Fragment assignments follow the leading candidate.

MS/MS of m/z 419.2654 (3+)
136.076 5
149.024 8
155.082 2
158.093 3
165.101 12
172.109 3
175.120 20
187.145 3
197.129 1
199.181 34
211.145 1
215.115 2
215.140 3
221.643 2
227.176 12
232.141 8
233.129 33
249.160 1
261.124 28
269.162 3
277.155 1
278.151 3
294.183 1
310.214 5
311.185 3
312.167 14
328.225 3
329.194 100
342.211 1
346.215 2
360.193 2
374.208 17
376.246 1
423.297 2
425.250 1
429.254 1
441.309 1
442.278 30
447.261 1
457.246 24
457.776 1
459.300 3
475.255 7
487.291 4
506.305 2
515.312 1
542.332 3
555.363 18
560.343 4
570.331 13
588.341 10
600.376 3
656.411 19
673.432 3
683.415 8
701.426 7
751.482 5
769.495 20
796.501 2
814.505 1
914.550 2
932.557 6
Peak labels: 175.120 [y1+], 232.141 [y2+], 329.194 [y3+], 165.101 [y3++], 442.278 [y4+], 221.643 [y4++], 555.363 [y5+], 656.411 [y6+], 769.495 [y7+], 932.557 [y8+], 515.312 [y9++], 227.176 [b2+], 487.291 [b4+], 600.376 [b5+], 701.426 [b6+], 814.505 [b7+], 158.093 [y1-NH3+], 215.115 [y2-NH3+], 311.185 [y3-H2O+], 312.167 [y3-NH3+], 425.250 [y4-NH3+], 751.482 [y7-H2O+], 376.246 [y7-H2O++], 914.550 [y8-H2O+], 457.776 [y8-H2O++], 506.305 [y9-H2O++], 683.415 [b6-H2O+], 796.501 [b7-H2O+], 199.181 [a2+], 459.300 [a4+], 673.432 [a6+], 155.082 [int(PG)], 187.145 [int(LT-CO)], 197.129 [int(LT-H2O)], 211.145 [int(LP)], 215.140 [int(LT)], 233.129 [int(PY-CO)], 249.160 [int(YL-CO)], 261.124 [int(PY)], 277.155 [int(YL)], 310.214 [int(LTL-H2O)], 328.225 [int(LTL)], 374.208 [int(LPY)], 441.309 [int(LTLL)], 475.255 [int(PYLT)], 588.341 [int(PYLTL)], 136.076 [imm Y]
Rank 1: LLPYLTLLPGR
Estimated probability: 0.99
Calculated mass: 1254.7700 Da | Organism: Homo sapiens

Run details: Species sampled: Homo sapiens. The digestion used trypsin. For these spectra the fragmentation method was HCD.